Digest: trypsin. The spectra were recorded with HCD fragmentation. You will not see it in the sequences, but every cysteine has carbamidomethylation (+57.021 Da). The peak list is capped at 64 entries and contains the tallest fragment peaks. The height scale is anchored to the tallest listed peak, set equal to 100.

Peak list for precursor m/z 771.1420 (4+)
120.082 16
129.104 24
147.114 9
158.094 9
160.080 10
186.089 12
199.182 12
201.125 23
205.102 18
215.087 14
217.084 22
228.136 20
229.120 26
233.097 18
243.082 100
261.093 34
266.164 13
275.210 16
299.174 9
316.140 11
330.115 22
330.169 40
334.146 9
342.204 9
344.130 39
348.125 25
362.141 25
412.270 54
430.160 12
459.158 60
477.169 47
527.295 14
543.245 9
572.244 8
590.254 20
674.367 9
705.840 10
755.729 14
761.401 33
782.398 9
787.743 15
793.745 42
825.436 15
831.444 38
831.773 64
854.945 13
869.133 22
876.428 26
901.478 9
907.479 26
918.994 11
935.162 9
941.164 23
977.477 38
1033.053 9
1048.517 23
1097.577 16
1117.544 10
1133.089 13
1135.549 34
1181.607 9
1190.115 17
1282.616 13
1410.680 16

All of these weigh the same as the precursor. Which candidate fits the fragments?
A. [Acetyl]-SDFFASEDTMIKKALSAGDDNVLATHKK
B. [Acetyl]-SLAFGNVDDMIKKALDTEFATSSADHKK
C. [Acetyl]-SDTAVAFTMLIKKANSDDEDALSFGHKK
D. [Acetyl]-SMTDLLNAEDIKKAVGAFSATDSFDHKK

D - [Acetyl]-SMTDLLNAEDIKKAVGAFSATDSFDHKK. Count of matched b and y ions: 3 for A, 5 for B, 3 for C and 29 for D.

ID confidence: 99%
Ions assigned: 120.082 immonium F, 129.104 y1-H2O, 147.114 y1, 158.094 internal-NA-CO, 186.089 internal-NA, 201.125 internal-DL-CO, 217.084 internal-TD, 228.136 internal-LN, 229.120 internal-DL, 233.097 a2, 243.082 b2-H2O, 261.093 b2, 266.164 internal-HK, 275.210 y2, 299.174 internal-LNA, 330.115 internal-MTD-H2O, 330.169 internal-TDL, 334.146 a3, 342.204 internal-DLL, 344.130 b3-H2O, 348.125 internal-MTD, 362.141 b3, 412.270 y3, 430.160 internal-NAED, 459.158 b4-H2O, 477.169 b4, 527.295 y4, 572.244 b5-H2O, 590.254 b5, 674.367 y5, 705.840 y13++, 755.729 y21+++, 761.401 y6, 793.745 y22+++, 831.444 y23+++, 831.773 y23+++ M+1, 854.945 y16++, 869.133 y24+++, 876.428 y7, 907.479 y25+++, 918.994 y17++, 941.164 y26+++, 977.477 y8, 1033.053 y19++, 1048.517 y9, 1097.577 y20++, 1117.544 y10-H2O, 1133.089 y21++, 1135.549 y10, 1181.607 y22-NH3++, 1190.115 y22++, 1282.616 y11, 1410.680 y13